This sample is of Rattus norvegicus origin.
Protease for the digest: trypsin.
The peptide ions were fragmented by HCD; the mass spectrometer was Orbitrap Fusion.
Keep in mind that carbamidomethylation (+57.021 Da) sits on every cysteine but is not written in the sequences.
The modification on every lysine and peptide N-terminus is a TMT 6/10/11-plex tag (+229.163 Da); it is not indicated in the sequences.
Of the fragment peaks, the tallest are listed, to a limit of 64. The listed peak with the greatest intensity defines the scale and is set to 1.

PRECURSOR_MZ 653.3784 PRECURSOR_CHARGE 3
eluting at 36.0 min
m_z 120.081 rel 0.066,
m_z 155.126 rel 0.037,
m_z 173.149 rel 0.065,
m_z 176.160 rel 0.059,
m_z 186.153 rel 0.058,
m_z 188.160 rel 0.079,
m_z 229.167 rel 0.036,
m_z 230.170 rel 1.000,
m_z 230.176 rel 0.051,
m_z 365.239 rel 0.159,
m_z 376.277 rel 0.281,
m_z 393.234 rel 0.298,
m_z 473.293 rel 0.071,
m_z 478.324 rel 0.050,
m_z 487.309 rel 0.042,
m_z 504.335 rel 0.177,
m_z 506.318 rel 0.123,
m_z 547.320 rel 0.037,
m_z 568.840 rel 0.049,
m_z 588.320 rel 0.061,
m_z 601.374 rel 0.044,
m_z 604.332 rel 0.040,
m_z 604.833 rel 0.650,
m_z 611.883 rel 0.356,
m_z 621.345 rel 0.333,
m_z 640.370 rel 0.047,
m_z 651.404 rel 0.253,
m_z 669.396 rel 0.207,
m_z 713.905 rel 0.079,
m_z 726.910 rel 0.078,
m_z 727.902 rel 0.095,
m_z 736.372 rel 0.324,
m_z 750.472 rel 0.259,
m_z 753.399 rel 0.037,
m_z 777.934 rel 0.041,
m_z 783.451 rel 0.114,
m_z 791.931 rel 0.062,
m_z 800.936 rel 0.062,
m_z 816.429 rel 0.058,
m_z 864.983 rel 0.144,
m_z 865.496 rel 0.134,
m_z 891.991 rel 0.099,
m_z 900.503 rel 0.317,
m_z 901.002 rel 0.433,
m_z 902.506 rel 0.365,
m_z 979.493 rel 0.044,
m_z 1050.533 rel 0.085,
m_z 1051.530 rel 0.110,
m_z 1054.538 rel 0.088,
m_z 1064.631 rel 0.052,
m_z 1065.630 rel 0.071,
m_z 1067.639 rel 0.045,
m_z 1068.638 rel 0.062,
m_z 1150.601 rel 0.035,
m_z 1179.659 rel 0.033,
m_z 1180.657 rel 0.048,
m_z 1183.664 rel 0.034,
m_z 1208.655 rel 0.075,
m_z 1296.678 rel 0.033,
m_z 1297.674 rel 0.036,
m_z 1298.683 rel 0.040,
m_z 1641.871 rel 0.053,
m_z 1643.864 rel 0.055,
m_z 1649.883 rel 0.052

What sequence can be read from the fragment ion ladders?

For precursor m/z 653.3784 and charge 3+: neutral mass 1957.113 Da.

Beginning at water plus a proton (19.018), read the y ions from the C-terminus:
y1 376.277: +357.259 = K(+229.16)
y2 504.335: +128.058 = Q
y3 651.404: +147.069 = F
y4 750.472: +99.068 = V
y5 865.496: +115.024 = D
The gap from the last y ion to the whole peptide (MH+) is 1092.62, which corresponds to an unresolved gap

b ions read from the N-terminal end; the starting point is a proton (1.007):
b1 393.234: +392.227 = Y with the terminal +229.16
b2 506.318: +113.084 = L/I
b3 621.345: +115.027 = D
b4 736.372: +115.027 = D
b6 1208.655: +472.283 = perhaps D + K(+229.16) (order unknown)

From b 736.372, y 865.496 and the neutral mass: 357.26 = K(+229.16)

The peptide that matches is YIDDKDVFQK, with a calculated mass of 1957.113 Da. These steps cannot tell L from I.

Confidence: near certain, 99%
Ions assigned:
* 120.081 = F immonium
* 230.170 = intact tag
* 365.239 = a1
* 376.277 = y1
* 393.234 = b1
* 473.293 = int(DK)
* 478.324 = a2
* 487.309 = y2-NH3
* 504.335 = y2
* 506.318 = b2
* 547.320 = b5++
* 588.320 = int(DDK)
* 604.833 = b6++
* 611.883 = y6++
* 621.345 = b3
* 651.404 = y3
* 669.396 = y7++
* 726.910 = y8++
* 727.902 = b8++
* 736.372 = b4
* 750.472 = y4
* 783.451 = y9++
* 791.931 = b9++
* 865.496 = y5
* 1180.657 = a6
* 1208.655 = b6